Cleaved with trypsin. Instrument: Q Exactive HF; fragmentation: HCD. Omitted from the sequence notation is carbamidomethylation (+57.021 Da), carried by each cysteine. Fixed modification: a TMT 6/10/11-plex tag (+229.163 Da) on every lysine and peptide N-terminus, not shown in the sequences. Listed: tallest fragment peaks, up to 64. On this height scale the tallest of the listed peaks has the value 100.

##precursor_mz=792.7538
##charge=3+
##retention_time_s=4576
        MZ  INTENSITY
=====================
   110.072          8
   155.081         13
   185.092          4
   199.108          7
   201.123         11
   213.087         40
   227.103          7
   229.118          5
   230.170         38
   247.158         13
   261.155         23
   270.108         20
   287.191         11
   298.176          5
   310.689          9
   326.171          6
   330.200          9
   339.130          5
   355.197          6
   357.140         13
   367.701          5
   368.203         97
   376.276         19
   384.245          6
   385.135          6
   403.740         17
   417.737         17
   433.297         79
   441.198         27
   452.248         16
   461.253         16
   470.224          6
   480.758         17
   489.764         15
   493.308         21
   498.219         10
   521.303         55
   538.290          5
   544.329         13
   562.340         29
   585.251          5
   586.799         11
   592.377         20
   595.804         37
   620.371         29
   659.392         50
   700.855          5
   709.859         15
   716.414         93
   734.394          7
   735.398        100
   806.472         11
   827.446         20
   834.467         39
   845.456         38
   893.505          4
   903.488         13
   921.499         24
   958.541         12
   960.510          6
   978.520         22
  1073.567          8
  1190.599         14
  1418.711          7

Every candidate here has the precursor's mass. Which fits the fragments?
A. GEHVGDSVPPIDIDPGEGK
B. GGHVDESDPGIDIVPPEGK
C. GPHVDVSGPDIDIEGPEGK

Choice C, GPHVDVSGPDIDIEGPEGK.

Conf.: 0.99
Assigned peaks:
mz,ion
376.276,y1 +K
433.297,y2 +G
562.340,y3 +E
659.392,y4 +P
330.200,y4^2+
716.414,y5 +G
845.456,y6 +E
958.541,y7 +I
1073.567,y8 +D
287.191,b1 +G
384.245,b2 +P
521.303,b3 +H
261.155,b3^2+
620.371,b4 +V
310.689,b4^2+
735.398,b5 +D
368.203,b5^2+
834.467,b6 +V
417.737,b6^2+
921.499,b7 +S
461.253,b7^2+
978.520,b8 +G
489.764,b8^2+
538.290,b9^2+ +P
1190.599,b10 +D
595.804,b10^2+
1418.711,b12 +ID
709.859,b12^2+
544.329,y3-H2O
827.446,y6-H2O
903.488,b7-H2O
452.248,b7-H2O^2+
960.510,b8-H2O
480.758,b8-H2O^2+
586.799,b10-H2O^2+
700.855,b12-H2O^2+
493.308,a3
592.377,a4
806.472,a6
893.505,a7
155.081,internal GP
185.092,internal PD-CO
199.108,internal PE-CO
201.123,internal DI-CO
213.087,internal PD
227.103,internal PE
229.118,internal DI
270.108,internal GPD
326.171,internal PDI
357.140,internal SGPD
441.198,internal PDID
110.072,imm H
230.170,cleaved tag